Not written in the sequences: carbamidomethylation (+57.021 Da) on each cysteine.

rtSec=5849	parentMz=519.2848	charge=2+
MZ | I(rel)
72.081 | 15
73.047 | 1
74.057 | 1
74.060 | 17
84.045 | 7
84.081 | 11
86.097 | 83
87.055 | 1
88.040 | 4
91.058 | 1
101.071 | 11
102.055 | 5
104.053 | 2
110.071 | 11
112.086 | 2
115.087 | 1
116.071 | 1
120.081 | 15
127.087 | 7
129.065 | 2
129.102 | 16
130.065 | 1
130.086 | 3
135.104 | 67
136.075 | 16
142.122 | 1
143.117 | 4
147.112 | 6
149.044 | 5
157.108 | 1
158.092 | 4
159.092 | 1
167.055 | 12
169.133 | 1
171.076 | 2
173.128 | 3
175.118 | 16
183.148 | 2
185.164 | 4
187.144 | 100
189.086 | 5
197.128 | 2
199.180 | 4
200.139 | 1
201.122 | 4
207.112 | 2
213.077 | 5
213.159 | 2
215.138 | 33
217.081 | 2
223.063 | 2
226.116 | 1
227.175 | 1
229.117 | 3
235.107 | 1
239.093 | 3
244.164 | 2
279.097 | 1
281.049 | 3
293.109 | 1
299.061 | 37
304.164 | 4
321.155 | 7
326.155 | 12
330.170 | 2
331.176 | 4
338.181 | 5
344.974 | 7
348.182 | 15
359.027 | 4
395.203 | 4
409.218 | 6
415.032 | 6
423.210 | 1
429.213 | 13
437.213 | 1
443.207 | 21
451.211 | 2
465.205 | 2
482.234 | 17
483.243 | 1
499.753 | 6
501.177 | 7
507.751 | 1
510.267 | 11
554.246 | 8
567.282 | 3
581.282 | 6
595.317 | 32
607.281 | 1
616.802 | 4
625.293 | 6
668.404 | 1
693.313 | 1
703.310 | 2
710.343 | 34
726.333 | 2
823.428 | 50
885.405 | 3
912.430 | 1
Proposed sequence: TLLDISGYR
Estimated confidence: 0.99
Mods: none
Error: -0.3 ppm
Bond coverage: 7 of 8
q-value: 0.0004
Neutral mass: 1036.555 Da
Peak labels: 187.144 -> a_2; 86.097 -> imm. L/I; 823.428 -> y_7; 710.343 -> y_6; 215.138 -> b_2; 595.317 -> y_5; 482.234 -> y_4; 74.060 -> a_1; 136.075 -> imm. Y; 175.118 -> y_1; 321.155 -> y_2-NH3; 338.181 -> y_2; 88.040 -> imm. D; 201.122 -> IS internal; 395.203 -> y_3; 158.092 -> y_1-NH3; 199.180 -> LL-CO internal; 173.128 -> IS-CO internal; 229.117 -> LD internal; 197.128 -> b_2-H2O; 465.205 -> y_4-NH3; 112.086 -> imm. R-NH3; 227.175 -> LL internal; 157.108 -> y_1-H2O; 693.313 -> y_6-NH3
Probably mixed in: RHEMPPHIYAITDTAYR, 4+, precursor 518.51. Ions: 409.218 -> y_3; 423.210 -> b_3; 510.267 -> y_4; 554.246 -> b_4; 625.293 -> y_5

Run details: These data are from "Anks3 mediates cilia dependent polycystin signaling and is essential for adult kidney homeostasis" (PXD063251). Taxonomy: Mus musculus. The study asks how Anks3 mediates cilia-dependent polycystin signaling in the kidney. Anks3 was immunoprecipitated from primary kidney cell cultures of an inducible Pkd1 conditional mouse line, with (Pkd1 knockout) or without (wild type) in vitro doxycycline induction, three mice each. The Anks3 interactors and phosphorylation changes were compared by label-free proteomics. Digestion was done with trypsin. Acquisition was done on Q Exactive Plus.